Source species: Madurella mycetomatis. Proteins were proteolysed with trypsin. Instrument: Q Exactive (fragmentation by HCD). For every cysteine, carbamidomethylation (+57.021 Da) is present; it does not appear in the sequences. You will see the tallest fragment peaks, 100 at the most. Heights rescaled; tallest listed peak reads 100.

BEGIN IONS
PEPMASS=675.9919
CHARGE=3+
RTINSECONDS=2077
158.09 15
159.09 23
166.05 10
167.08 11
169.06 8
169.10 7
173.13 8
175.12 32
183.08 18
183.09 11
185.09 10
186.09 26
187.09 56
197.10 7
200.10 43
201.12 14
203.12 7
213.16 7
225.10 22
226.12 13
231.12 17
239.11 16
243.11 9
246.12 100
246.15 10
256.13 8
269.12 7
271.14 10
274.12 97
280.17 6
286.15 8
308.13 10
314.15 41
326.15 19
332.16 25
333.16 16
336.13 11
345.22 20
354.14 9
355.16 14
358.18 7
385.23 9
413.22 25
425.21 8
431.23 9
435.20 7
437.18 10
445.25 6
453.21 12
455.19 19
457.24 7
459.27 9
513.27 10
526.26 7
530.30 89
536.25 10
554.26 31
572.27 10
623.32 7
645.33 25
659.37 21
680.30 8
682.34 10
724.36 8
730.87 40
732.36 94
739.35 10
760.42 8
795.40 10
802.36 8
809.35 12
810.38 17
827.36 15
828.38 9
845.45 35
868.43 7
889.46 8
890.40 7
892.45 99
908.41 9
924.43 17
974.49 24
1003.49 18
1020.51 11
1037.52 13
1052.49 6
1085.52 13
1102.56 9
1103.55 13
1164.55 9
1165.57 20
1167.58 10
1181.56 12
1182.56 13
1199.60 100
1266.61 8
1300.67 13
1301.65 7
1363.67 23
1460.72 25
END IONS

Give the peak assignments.
y1 +R (175.12); y3 +VA (345.22); y4 +N (459.27); y5 +A (530.30); y6 +D (645.33); y7 +S (732.36); y8 +I (845.45); y9 +E (974.49); y10 +Q (1102.56); y11 +P (1199.60); b2 +SW (274.12); b8 (924.43); b9 +Q (1052.49); y1-NH3 (158.09); y7-NH3^2 (358.18); y10-NH3 (1085.52); y11-NH3 (1182.56); a2 (246.12); int. IS-CO (173.13); int. AN (186.09); int. SH-CO (197.10); int. IS (201.12); int. SH (225.10); int. PQ (226.12); int. HT (239.11); int. SHT-H2O (308.13); int. SHT (326.15); int. ESH-H2O (336.13); int. ESH (354.14); int. PQE (355.16); int. VESH (453.21); int. ESHT (455.19); imm W (159.09)

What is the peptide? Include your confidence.
SWVESHTPQEISDANVAR (confidence 0.99)
Probable second peptide in the scan: AQAPSLPPYVDETPTGEKK (3+), giving b2 (200.10); b3 (271.14); y6 (659.37); y7 (760.42); y8 (889.46); y11 (1266.61); y12 (1363.67); y13 (1460.72)